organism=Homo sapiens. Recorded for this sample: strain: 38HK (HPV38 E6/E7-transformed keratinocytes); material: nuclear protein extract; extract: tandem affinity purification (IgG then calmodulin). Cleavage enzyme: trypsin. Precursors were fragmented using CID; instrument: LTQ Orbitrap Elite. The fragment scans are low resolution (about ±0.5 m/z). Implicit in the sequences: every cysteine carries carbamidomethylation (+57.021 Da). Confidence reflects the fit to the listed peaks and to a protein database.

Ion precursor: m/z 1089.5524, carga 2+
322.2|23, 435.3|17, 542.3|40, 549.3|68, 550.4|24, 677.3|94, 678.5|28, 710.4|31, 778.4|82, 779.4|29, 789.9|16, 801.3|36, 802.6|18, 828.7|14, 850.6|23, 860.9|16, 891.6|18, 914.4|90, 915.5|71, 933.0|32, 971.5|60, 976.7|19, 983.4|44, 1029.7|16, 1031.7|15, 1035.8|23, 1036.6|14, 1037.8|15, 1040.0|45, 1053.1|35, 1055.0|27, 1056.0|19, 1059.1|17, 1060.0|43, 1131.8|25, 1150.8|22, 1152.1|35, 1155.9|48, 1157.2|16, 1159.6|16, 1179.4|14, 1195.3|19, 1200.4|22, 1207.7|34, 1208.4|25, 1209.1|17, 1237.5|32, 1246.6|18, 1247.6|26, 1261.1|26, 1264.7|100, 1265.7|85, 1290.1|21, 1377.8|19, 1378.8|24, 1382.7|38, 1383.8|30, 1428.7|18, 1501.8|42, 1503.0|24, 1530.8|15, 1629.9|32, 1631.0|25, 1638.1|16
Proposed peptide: [+43.0058]-GITNLCVIGGDGSLTGANLFR (confidence 80%) or [+43.0058]-GITNLCVIGGDGSLTGANIFR (confidence 10%)
Neutral mass: 2177.090 Da
Peaks accounted for (top candidate):
  322.2 y2
  435.3 y3
  542.3 b5
  549.3 y4
  550.4 y4+i
  677.3 y6
  778.4 y7
  779.4 y7+i
  801.3 b7
  891.6 y8
  914.4 b8
  933.0 y18^2
  971.5 b9
  983.4 y19^2
  1040.0 y20^2
  1207.7 y12
  1246.6 y13-18
  1247.6 y13-17
  1264.7 y13
  1265.7 y13+i
  1377.8 y14
  1501.8 b15